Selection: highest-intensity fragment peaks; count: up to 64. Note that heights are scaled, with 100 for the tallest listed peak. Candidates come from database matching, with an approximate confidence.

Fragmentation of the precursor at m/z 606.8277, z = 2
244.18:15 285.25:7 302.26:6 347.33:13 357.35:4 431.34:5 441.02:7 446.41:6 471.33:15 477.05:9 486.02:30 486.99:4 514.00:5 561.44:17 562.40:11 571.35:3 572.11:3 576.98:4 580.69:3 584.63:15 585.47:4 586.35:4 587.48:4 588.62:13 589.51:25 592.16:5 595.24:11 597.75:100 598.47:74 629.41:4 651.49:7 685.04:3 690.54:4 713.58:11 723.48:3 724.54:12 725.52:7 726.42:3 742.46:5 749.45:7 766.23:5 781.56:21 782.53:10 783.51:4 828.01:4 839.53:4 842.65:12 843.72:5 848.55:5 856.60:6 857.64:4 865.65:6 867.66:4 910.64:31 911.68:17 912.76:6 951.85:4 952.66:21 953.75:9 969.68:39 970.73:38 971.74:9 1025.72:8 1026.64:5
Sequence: LEQEELNIPK
How sure: 0.99
PTMs: none
Elemental formula: C53H89N13O19
Calculated monoisotopic mass: 1211.6398 Da
Share of listed intensity explained: 41%
Bond coverage: 7 of 9
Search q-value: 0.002
Order not shown by the fragments: L1-E2, P9-K10
Fragment annotation: 244.18 y2+; 471.33 y4+; 477.05 y8-H2O++; 486.02 y8++; 584.63 y5+; 585.47 y5+ M+1; 597.75 parent-H2O++; 629.41 b5+; 713.58 y6+; 724.54 b6-H2O+; 742.46 b6+; 839.53 b7-NH3+; 842.65 y7+; 843.72 y7+ M+1; 856.60 b7+; 857.64 b7+ M+1; 952.66 b8-NH3+ or y8-H2O+; 969.68 b8+

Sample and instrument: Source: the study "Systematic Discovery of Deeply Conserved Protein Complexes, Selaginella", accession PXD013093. Sample from Selaginella moellendorffii. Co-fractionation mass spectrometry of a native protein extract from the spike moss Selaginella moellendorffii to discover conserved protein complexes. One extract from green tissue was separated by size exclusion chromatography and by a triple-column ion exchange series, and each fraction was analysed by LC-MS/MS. The sample: run type: fraction series; material: green tissue; extract: native protein extract, size exclusion chromatography; fraction: SEC fraction 30. Digestion protease: trypsin. Source instrument: Orbitrap Fusion Lumos. Fragment masses are of low resolution, good to about 0.5 m/z.